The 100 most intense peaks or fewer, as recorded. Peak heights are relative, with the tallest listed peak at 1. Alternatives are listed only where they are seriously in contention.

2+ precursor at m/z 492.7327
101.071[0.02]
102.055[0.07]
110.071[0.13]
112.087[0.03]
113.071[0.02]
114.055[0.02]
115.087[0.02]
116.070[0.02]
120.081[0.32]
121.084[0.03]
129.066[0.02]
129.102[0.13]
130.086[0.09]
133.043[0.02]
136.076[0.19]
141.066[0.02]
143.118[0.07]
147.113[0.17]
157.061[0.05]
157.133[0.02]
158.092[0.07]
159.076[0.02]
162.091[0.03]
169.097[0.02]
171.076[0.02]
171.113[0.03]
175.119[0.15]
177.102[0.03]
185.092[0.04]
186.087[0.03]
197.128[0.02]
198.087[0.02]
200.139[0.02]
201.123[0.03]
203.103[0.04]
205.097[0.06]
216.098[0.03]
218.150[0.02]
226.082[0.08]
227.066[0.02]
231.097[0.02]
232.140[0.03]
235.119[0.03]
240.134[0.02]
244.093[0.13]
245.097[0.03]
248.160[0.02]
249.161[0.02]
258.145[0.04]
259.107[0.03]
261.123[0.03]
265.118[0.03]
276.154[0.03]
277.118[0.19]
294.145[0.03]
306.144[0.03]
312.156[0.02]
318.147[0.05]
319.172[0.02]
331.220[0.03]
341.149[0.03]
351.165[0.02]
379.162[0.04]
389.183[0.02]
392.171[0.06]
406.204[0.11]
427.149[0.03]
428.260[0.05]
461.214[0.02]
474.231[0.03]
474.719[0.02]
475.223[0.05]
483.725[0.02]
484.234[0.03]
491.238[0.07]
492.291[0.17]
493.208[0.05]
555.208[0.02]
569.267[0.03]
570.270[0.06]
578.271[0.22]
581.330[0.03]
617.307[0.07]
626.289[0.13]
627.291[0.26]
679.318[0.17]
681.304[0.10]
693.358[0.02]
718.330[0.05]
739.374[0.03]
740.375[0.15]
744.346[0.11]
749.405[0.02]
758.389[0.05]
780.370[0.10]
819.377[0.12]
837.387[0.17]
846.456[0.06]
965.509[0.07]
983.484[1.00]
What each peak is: 175.119 (y1 +R); 232.140 (y2 +G); 392.171 (y3 +C(cam)); 578.271 (y5 +SV); 679.318 (y6 +T); 780.370 (y7 +T); 837.387 (y8 +G); 205.097 (b2 +FG); 306.144 (b3 +T); 158.092 (y1-NH3); 819.377 (y8-H2O); 389.183 (b4-H2O); 177.102 (a2); 483.725 (parent-H2O²⁺); 112.087 (immonium R-NH3); 120.081 (immonium F); 133.043 (immonium C(cam)); 121.084 (immonium F isotope)
Best match: FGTTSVC(cam)GR (prob. 99%)
Mods: carbamidomethylation on C7; Elemental formula: C40H65N13O14S; Calculated monoisotopic mass: 983.4495 Da; Precursor mass error: +1.4 ppm; Cleavages seen: 7 of 8; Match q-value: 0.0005; Protein match: protein-serine/threonine phosphatase (pp2C, Q8RVG0); Position in protein: 118-126; Neutral mass: 983.451 Da

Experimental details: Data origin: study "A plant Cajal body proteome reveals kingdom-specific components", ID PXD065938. Sample from Nicotiana benthamiana. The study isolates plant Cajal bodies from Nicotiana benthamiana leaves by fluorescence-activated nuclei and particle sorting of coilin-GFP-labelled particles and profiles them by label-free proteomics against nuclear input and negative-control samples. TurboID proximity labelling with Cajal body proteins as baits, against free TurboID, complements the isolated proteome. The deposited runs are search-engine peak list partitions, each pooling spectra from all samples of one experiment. Digestion protease: trypsin. The peak lists were processed by MaxQuant, which moves fragments of known charge to their 1+ m/z.